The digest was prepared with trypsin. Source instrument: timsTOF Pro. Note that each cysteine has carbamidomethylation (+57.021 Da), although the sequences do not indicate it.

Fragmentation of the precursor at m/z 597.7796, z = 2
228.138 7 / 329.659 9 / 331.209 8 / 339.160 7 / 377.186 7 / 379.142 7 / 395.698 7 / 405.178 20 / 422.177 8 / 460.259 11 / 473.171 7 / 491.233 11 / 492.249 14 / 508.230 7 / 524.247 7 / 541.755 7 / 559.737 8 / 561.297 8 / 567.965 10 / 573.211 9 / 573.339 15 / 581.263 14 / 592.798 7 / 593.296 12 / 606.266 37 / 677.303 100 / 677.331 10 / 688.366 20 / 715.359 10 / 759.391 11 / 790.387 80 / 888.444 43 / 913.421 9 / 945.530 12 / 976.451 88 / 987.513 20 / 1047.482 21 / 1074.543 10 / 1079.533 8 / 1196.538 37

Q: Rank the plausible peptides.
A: FAGELADCGVR (prob. 99%)

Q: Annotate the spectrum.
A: 331.21 -> y3, 606.27 -> y5, 677.30 -> y6, 790.39 -> y7, 395.70 -> y7²⁺, 976.45 -> y9, 1047.48 -> y10, 524.25 -> y10²⁺, 405.18 -> b4

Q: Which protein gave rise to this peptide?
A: GTP 3',8-cyclase (moaA, Q57DG3), residues 120 to 130.

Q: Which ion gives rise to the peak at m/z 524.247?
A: The signal at m/z 524.247 is annotated y10²⁺: the last 10 residues (AGELADCGVR), charge 2+.

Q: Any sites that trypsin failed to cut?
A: No.